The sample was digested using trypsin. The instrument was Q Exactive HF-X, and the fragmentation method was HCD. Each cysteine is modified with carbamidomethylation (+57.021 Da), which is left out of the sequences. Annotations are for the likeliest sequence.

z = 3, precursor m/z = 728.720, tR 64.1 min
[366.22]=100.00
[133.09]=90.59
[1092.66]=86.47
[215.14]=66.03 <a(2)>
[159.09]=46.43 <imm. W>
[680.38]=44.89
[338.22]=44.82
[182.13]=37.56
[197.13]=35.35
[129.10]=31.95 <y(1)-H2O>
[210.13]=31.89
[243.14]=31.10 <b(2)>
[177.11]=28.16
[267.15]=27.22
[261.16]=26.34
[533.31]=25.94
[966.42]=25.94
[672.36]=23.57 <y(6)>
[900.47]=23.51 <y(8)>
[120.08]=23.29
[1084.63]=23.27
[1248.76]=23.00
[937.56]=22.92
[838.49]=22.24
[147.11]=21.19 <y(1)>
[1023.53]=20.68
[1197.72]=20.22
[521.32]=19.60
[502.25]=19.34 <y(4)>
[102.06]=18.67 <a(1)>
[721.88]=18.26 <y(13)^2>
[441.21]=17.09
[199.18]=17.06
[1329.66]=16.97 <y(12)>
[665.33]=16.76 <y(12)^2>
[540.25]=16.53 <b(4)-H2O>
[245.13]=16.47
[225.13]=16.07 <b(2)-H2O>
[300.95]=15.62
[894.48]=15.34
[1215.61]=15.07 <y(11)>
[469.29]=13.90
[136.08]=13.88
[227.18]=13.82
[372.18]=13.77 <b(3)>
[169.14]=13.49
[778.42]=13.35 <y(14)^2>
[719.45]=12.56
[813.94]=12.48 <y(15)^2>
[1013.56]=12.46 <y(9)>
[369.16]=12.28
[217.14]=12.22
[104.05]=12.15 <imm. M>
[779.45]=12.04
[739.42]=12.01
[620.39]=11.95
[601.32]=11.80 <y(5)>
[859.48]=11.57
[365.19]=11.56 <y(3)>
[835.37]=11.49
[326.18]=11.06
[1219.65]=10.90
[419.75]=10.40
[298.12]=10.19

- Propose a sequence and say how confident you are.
  EIEWALLNSDIDIAVHSMK (confidence 99%)

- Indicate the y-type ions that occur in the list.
  y1, y3, y4, y5, y6, y8, y9, y11, y12, y13, y14 and y15.